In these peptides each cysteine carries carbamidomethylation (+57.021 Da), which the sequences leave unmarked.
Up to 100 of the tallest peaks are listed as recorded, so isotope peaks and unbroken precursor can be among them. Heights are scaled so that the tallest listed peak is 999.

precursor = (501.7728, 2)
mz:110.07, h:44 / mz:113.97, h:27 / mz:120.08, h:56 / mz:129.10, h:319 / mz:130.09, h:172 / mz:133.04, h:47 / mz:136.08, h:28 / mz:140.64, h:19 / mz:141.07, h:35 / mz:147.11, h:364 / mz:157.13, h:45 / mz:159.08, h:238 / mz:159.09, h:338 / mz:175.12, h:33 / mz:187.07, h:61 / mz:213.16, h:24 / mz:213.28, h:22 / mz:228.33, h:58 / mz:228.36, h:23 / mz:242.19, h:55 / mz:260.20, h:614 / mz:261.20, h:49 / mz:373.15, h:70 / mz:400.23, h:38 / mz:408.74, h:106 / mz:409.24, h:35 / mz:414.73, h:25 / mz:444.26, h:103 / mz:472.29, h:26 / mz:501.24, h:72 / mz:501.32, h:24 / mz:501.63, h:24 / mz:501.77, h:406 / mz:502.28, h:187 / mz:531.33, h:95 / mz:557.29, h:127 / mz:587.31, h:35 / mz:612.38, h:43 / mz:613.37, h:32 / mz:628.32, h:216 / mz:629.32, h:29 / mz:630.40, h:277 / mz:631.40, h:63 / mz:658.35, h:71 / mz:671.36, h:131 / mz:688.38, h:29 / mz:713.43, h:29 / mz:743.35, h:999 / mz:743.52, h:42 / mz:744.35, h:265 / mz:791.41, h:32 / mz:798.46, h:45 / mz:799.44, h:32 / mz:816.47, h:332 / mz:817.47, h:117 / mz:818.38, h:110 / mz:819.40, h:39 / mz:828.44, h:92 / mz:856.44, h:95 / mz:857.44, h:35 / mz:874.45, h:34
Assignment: DAWVRDIK (near certain)
Theoretical neutral mass: 1001.5294 Da | Bond coverage: 7 of 7 | Protein match: Pleckstrin (Plek, Q9JHK5) | Precursor neutral mass: 1001.531 Da
Identified fragments: 743.35 b6, 260.20 y2, 501.77 parent++, 147.11 y1, 159.09 imm. W, 816.47 y6, 129.10 y1-H2O, 630.40 y5, 744.35 b6 13C, 159.08 a2, 628.32 b5, 502.28 parent++ 13C, 130.09 y1-NH3, 557.29 internal WVRD, 817.47 y6 13C, 408.74 y6++, 444.26 y7++, 856.44 b7, 531.33 y4, 828.44 a7, 373.15 b3, 631.40 y5 13C, 187.07 b2, 242.19 y2-H2O, 261.20 y2 13C, 798.46 y6-H2O, 612.38 y5-H2O, 400.23 y6-NH3++, 857.44 b7 13C, 409.24 y6++ 13C, 799.44 y6-NH3, 613.37 y5-NH3, 629.32 b5 13C

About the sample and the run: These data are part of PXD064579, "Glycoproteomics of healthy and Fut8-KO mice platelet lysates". Taxonomy: Mus musculus. Experimental condition: material: platelet lysate; extract: HILIC glycopeptide enrichment of tryptic peptides. Protein digestion was performed with trypsin. Fragmentation: HCD; instrument: Orbitrap Exploris 480.